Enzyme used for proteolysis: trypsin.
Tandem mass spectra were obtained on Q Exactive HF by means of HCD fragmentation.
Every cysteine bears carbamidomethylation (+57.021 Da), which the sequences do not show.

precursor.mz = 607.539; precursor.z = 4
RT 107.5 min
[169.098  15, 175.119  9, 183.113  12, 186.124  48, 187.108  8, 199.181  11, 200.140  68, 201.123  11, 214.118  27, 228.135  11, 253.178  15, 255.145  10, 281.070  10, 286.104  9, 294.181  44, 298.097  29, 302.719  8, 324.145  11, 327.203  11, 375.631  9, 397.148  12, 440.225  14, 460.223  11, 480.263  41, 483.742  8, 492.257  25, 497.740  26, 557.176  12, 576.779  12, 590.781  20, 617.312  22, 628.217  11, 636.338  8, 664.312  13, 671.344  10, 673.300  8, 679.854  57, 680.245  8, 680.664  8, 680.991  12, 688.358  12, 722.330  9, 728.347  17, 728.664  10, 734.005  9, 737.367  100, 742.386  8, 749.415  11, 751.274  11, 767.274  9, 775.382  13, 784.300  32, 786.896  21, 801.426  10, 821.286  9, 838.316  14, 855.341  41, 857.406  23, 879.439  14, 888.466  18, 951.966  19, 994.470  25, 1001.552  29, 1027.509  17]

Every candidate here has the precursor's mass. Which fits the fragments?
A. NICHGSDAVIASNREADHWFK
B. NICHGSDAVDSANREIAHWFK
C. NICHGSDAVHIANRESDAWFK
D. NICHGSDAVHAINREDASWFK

Answer: B, NICHGSDAVDSANREIAHWFK. Matches among the b and y ions: 11 for A, 14 for B, 11 for C and 11 for D.

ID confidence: 0.99
Peak annotations:
294.181: y2+
480.263: y3+
617.312: y4+
688.358: y5+
636.338: y10++
679.854: y11++
737.367: y12++
786.896: y13++
951.966: y17++
680.664: y18+++
734.005: y19+++
228.135: b2+
784.300: b7+
855.341: b8+
671.344: y11-NH3++
767.274: b7-NH3+
838.316: b8-NH3+
200.140: a2+
298.097: int. CH
324.145: int. HW
397.148: int. HGSD